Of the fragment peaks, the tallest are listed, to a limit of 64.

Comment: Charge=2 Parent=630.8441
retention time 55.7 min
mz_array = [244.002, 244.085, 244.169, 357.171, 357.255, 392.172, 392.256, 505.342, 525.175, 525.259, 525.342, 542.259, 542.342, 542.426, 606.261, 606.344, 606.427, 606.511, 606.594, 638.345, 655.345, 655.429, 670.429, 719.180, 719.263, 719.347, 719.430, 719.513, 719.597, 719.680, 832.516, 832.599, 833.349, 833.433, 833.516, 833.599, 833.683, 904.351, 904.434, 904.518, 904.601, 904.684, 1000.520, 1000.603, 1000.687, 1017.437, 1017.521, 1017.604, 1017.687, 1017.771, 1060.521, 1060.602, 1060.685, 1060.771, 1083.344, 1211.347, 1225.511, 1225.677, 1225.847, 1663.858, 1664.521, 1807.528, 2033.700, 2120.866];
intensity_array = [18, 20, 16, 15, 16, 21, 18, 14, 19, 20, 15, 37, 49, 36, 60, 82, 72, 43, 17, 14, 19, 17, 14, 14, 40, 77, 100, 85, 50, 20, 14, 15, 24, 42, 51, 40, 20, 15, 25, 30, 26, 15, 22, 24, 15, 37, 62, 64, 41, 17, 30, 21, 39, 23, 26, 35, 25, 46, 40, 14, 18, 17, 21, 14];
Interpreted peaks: b5 = 542.259, y6 = 606.344, b6 = 655.345, y7 = 719.430, y8 = 832.516, y10 = 1060.602
Proposed peptides:
1. AENNLITITGSK (0.85)
Mods: none
Molecular formula: C53H93N15O20
Calculated mass: 1259.6721 Da
Precursor error: +1.2 ppm
Intensity explained: 14%
Cleavages seen: 4 of 11
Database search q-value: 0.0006
Protein match: Large ribosomal subunit protein uL6 (rplF, Q6MSP0)
Residues: 20-31
Measured neutral mass: 1259.674 Da
Peptide ends: one end was not made by the enzyme

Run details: Species in the dataset: Mycoplasmoides genitalium G37 and Mycoplasma mycoides subsp. capri str. GM12. The study tests whether the surface protein hexosylation system, which uses hexoses cleaved from exogenous oligosaccharides, is conserved in minimal-genome mycoplasmas, including the synthetic minimal bacterium JCVI-Syn3A. Membrane-enriched proteins were digested and analysed by LC-MS/MS to find hexosylated peptides and sites. Sample conditions: strain: JCVI-Syn3A; material: membrane-enriched cell fraction; genotype: synthetic minimal genome; medium: SP4 medium with 3 mg/mL maltose; time: stationary phase; extract: trypsin/Lys-C digest, C18 cleanup. The digesting enzyme was trypsin. MS used: LTQ Orbitrap Velos Pro.